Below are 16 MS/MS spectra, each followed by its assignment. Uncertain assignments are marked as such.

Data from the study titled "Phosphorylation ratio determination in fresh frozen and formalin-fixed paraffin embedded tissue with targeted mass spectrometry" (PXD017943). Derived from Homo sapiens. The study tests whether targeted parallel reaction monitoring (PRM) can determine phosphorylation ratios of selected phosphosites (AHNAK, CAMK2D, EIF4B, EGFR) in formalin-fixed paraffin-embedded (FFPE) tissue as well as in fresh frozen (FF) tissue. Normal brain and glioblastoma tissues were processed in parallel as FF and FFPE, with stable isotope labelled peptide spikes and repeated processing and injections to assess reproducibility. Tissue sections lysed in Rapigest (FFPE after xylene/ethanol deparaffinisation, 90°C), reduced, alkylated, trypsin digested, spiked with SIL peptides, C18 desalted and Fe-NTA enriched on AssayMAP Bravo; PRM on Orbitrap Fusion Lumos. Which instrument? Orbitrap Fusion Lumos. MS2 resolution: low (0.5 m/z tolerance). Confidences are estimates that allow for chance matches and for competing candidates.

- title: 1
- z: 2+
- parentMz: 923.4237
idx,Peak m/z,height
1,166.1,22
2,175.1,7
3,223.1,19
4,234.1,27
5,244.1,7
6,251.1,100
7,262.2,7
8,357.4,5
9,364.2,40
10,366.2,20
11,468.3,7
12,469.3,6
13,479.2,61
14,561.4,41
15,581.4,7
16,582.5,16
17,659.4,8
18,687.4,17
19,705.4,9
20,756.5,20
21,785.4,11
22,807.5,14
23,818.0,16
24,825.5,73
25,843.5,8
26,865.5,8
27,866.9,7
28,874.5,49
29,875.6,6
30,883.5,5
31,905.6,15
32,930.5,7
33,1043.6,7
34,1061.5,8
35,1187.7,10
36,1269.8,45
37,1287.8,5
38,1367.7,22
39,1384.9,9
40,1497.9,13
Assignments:
175.1 y_1
262.2 y_2
561.4 y_5
785.4 y_7
1367.7 y_12
866.9 y_15++
251.1 b_2
364.2 b_3
479.2 b_4
705.4 b_6
1061.5 b_9
244.1 y_2-H2O
883.5 y_8-NH3
930.5 y_9-H3PO4
1269.8 y_12-H3PO4
1384.9 y_13-H3PO4
1497.9 y_14-H3PO4
818.0 y_15-H3PO4++
234.1 b_2-NH3
1187.7 b_11-H3PO4
223.1 a_2
687.4 y_7-H3PO4 or b_6-H2O
874.5 precursor-H3PO4++
Possible sequences:
  IHIDPEIQDGS[Phospho]PTTSR - 98%
Modifications: phosphorylation on S11
Formula: C74H121N22O31P
Calculated mass: 1844.8306 Da
Error: +1.2 ppm
Intensity explained: 68%
Bonds covered: 9 of 15
Protein match: PDZ and LIM domain protein 4 (PDLIM4, P50479)

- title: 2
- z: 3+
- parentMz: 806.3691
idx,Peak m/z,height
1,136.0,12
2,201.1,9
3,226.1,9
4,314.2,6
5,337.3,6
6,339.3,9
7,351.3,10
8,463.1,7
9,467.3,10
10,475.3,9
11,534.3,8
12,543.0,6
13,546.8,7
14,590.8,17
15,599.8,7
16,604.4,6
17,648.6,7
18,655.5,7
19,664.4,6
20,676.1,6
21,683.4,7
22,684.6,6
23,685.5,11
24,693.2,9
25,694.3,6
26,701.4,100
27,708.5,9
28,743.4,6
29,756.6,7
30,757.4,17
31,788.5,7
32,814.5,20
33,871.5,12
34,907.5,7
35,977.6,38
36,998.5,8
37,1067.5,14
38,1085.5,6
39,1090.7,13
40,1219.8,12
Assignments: no assignments
Possible sequences: no reliable match

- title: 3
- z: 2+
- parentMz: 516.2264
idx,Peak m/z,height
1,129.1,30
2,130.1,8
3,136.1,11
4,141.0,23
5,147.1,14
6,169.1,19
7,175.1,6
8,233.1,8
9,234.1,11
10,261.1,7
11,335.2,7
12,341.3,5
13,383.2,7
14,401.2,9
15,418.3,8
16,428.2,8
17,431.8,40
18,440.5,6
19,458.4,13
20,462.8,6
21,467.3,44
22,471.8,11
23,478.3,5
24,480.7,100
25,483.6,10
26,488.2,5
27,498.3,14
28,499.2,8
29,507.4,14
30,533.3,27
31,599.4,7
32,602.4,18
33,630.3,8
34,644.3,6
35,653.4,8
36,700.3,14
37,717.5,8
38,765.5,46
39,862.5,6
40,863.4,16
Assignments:
147.1 y_1
234.1 y_2
335.2 y_3
533.3 y_5
863.4 y_7
480.7 y_8++
169.1 b_2
499.2 b_4
129.1 y_1-H2O
418.3 y_4-H2O
602.4 y_6-H3PO4
765.5 y_7-H3PO4
383.2 y_7-H3PO4++
862.5 y_8-H3PO4
431.8 y_8-H3PO4++
471.8 y_8-H2O++
401.2 b_4-H3PO4
498.3 b_5-H3PO4
599.4 b_6-H3PO4
141.0 a_2
700.3 y_6 or b_7-H3PO4
467.3 precursor-H3PO4++
507.4 precursor-H2O++
136.1 imm(Y)
Possible sequences:
  APYS[Phospho]PTTSK - 98%
Modifications: phosphorylation on S4
Formula: C42H67N10O18P
Calculated mass: 1030.4372 Da
Error: +1.0 ppm
Intensity explained: 81%
Bonds covered: 6 of 8
Protein match: Deubiquitinating protein VCPIP1 (VCPIP1, Q96JH7)

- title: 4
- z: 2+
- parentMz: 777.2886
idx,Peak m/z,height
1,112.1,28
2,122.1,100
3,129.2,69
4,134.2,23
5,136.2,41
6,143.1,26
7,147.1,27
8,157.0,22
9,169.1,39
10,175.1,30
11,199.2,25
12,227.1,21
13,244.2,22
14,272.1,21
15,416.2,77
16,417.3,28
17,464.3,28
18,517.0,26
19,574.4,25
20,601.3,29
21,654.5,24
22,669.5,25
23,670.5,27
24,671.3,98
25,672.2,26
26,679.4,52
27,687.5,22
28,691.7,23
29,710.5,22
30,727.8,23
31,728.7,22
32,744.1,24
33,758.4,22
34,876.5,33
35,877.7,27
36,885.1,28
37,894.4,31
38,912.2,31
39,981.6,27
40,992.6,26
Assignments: no assignments
Possible sequences: no confident match

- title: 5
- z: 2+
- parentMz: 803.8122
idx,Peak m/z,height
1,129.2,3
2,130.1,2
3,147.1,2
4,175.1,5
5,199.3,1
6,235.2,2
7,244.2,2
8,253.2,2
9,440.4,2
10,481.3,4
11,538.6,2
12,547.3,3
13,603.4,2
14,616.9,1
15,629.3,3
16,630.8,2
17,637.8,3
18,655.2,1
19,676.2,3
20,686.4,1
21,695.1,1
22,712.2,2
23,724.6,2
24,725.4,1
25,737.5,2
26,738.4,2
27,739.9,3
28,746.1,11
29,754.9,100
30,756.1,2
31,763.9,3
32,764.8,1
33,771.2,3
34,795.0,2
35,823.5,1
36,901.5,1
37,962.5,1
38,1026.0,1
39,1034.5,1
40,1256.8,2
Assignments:
175.1 y_1
547.3 y_4
676.2 y_5
481.3 y_7++
637.8 y_10-H3PO4++
962.5 b_8-H3PO4
754.9 precursor-H3PO4++
795.0 precursor-H2O++
Possible sequences:
  SFS[Phospho]EDREEGWER - 95%
Modifications: phosphorylation on S3
Formula: C64H92N19O28P
Calculated mass: 1605.6097 Da
Error: +0.1 ppm
Intensity explained: 64%
Bonds covered: 4 of 11
Protein match: Microtubule-associated serine/threonine-protein kinase 3 (MAST3, O60307)

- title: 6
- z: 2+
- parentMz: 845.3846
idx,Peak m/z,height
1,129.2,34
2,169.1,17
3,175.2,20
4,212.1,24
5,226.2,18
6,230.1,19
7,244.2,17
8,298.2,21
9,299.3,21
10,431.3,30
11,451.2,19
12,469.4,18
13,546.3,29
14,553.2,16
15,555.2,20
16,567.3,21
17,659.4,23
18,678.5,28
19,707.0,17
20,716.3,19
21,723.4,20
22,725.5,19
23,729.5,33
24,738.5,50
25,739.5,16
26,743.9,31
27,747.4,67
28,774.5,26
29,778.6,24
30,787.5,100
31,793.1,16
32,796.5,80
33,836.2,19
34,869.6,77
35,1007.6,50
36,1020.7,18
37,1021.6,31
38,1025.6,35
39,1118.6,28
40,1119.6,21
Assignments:
175.2 y_1
431.3 y_3
546.3 y_4
659.4 y_5
869.6 y_7
230.1 b_2
567.3 b_5
1025.6 y_9-H3PO4
212.1 b_2-H2O
451.2 b_4-NH3
469.4 b_5-H3PO4
723.4 b_7-H3PO4
796.5 precursor-H3PO4++
Possible sequences:
  KTS[Phospho]AVSS[Phospho]PLLDQQR - 75%
  KTS[Phospho]AVS[Phospho]SPLLDQQR - 15%
  KT[Phospho]SAVSS[Phospho]PLLDQQR - 10%
Positional isomers that this scan does not fully resolve.
Protein match: Zinc finger CCCH domain-containing protein 13 (ZC3H13, Q5T200)

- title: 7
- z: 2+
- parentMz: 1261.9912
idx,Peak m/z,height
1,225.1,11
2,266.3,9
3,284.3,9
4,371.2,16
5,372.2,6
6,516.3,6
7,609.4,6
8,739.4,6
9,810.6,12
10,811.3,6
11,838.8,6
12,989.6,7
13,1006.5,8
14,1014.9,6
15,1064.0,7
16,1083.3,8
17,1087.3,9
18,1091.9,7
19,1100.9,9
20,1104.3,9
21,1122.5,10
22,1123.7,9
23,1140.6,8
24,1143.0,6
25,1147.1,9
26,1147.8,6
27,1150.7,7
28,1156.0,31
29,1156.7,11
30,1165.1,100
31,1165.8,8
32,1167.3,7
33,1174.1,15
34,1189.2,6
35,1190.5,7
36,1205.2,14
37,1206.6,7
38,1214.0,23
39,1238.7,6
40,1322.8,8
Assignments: no assignments
Possible sequences: unassigned

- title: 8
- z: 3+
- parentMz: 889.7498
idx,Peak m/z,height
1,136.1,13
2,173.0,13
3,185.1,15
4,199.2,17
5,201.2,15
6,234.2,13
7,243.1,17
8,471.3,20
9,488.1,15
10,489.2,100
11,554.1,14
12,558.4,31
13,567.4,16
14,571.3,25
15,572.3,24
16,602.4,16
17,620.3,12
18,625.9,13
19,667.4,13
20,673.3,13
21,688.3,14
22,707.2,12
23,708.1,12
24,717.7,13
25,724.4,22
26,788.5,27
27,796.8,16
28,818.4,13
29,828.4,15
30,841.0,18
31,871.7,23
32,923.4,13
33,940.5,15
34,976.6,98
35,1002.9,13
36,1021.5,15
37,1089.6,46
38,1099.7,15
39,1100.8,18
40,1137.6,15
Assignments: no assignments
Possible sequences: none found

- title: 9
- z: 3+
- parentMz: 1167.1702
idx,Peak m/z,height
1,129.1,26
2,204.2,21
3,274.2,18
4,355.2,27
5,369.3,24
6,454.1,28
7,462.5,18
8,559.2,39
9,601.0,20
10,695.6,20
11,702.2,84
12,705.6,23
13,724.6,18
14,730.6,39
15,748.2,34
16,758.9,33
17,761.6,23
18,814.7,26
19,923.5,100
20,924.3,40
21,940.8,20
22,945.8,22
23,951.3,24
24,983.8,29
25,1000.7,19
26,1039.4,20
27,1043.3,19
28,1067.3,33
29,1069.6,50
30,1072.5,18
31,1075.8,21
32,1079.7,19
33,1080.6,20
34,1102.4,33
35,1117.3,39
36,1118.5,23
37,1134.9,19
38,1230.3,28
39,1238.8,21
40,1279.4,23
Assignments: no assignments
Possible sequences: no reliable match

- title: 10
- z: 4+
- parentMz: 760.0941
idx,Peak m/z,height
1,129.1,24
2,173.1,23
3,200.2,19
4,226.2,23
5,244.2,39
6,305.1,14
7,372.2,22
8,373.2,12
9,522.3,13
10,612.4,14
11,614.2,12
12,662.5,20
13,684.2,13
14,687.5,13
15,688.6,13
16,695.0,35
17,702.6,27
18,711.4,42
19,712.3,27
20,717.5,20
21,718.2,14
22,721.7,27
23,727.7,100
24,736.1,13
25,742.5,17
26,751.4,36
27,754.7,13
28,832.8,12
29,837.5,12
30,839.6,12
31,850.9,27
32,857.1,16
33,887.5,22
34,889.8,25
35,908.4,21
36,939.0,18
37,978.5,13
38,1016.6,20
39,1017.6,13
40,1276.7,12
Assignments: no assignments
Possible sequences: no peptide assigned

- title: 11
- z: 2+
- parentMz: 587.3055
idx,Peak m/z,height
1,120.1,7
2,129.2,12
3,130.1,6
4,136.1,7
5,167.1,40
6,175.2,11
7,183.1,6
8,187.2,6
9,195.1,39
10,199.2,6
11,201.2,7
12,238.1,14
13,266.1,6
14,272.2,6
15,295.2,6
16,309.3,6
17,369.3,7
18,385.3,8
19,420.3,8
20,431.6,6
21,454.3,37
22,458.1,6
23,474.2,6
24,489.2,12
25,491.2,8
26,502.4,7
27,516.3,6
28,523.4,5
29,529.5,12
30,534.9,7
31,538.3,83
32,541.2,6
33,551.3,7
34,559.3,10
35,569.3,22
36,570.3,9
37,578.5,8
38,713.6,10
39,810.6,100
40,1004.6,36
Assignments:
175.2 y_1
713.6 y_6
810.6 y_7
454.3 y_8++
489.2 y_9-H3PO4++
266.1 b_3-H3PO4
491.2 b_5-H3PO4
538.3 precursor-H3PO4++
578.5 precursor-H2O++
Possible sequences:
  VS[Phospho]PPQPILSR - 99%
Modifications: phosphorylation on S2
Formula: C49H85N14O17P
Calculated mass: 1172.5955 Da
Error: +0.8 ppm
Intensity explained: 45%
Bonds covered: 4 of 9
Protein match: Carbohydrate-responsive element-binding protein (MLXIPL, Q9NP71)

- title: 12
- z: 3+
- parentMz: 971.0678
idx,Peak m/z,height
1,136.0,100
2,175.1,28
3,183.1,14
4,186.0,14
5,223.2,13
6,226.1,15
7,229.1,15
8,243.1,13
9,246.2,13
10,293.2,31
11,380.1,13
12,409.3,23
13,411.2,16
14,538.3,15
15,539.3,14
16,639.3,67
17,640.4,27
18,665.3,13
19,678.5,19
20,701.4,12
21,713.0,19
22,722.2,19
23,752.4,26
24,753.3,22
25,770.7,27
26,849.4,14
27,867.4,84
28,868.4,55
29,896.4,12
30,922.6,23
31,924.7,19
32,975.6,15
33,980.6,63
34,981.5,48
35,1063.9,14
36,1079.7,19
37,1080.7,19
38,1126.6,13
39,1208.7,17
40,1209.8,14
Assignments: no assignments
Possible sequences: not identified

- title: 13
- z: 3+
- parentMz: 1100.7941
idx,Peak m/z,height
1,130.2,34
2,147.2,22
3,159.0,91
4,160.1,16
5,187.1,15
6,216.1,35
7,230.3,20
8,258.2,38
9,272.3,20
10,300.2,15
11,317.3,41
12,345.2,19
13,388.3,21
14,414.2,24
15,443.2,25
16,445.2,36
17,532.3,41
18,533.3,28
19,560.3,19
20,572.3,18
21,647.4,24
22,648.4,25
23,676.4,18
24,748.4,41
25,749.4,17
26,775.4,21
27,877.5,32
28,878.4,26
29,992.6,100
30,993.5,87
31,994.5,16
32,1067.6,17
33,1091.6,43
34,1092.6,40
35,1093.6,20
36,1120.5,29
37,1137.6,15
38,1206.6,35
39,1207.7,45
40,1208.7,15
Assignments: no assignments
Possible sequences: not identified

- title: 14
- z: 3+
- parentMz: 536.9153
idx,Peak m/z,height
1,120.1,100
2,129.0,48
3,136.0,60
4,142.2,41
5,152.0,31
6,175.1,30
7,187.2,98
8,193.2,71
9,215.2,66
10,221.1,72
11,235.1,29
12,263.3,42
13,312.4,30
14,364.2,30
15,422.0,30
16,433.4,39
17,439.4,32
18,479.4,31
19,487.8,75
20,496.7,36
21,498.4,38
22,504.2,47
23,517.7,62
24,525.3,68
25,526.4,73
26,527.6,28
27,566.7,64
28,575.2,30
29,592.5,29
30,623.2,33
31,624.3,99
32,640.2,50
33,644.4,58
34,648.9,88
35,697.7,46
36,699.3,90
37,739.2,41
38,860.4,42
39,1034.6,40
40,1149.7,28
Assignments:
433.4 y_4
644.4 y_6
566.7 y_10++
624.3 y_11++
697.7 y_12++
215.2 b_2
1149.7 y_11-H3PO4
187.2 a_2
504.2 precursor-H3PO4+++
120.1 imm(F)
Possible sequences:
  LTFDSSFS[Phospho]PNTGKK - 90%
  LTFDSS[Phospho]FSPNTGKK - 5%
Positional isomers that this scan does not fully resolve.
Modifications: phosphorylation on S8
Formula: C68H106N17O26P
Calculated mass: 1607.7233 Da
Error: +0.5 ppm
Intensity explained: 32%
Bonds covered: 5 of 13
Protein match: Non-selective voltage-gated ion channel VDAC1 (VDAC1, P21796)

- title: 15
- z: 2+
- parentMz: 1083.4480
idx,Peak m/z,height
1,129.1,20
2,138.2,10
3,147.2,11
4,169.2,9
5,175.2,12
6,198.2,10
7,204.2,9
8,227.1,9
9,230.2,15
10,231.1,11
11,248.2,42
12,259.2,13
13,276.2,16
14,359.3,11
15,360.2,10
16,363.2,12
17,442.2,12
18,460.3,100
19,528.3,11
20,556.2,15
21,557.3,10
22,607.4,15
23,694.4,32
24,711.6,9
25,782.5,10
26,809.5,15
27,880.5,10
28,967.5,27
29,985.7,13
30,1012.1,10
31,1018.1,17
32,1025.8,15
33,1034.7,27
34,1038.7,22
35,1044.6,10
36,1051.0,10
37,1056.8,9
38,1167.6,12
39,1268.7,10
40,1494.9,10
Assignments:
147.2 y_1
363.2 y_3
460.3 y_4
607.4 y_5
694.4 y_6
809.5 y_7
880.5 y_8
967.5 y_9
1038.7 y_10
1167.6 y_11
1268.7 y_12
1494.9 y_14
276.2 b_2
129.1 y_1-H2O
230.2 y_2-H2O
782.5 y_15-H3PO4++
259.2 b_2-NH3
359.3 b_3-H2O
248.2 y_2 or a_2
1034.7 precursor-H3PO4++
Possible sequences:
  QFTQS[Phospho]PETEASADSFPDTK - 98%
Modifications: phosphorylation on S5
Formula: C89H133N22O39P
Calculated mass: 2164.8838 Da
Error: -1.1 ppm
Intensity explained: 66%
Bonds covered: 13 of 18
Protein match: Synemin (SYNM, O15061)

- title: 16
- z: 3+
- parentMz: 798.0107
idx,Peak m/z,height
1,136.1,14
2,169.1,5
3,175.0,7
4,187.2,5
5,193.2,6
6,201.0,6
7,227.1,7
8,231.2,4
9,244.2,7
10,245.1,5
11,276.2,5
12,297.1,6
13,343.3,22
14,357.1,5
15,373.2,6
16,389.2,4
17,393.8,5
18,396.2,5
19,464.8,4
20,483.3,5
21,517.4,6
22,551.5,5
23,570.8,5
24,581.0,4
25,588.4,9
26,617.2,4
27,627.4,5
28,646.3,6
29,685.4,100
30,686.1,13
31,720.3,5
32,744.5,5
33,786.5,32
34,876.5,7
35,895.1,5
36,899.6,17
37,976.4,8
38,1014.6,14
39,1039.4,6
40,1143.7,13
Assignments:
175.0 y_1
276.2 y_2
389.2 y_3
517.4 y_4
588.4 y_5
685.4 y_6
343.3 y_6++
786.5 y_7
393.8 y_7++
899.6 y_8
1014.6 y_9
1143.7 y_10
627.4 y_11-H2O++
244.2 b_3-H3PO4
357.1 b_4-H3PO4
227.1 a_2
136.1 imm(Y)
Possible sequences:
  SS[Phospho]SLGSYDDEQEDLTPAQLTR - 30%
  SSS[Phospho]LGSYDDEQEDLTPAQLTR - 25%
  SSSLGS[Phospho]YDDEQEDLTPAQLTR - 25%
  S[Phospho]SSLGSYDDEQEDLTPAQLTR - 20%
Positional isomers that this scan does not fully resolve.
Protein match: Protein FAM13A (FAM13A, O94988)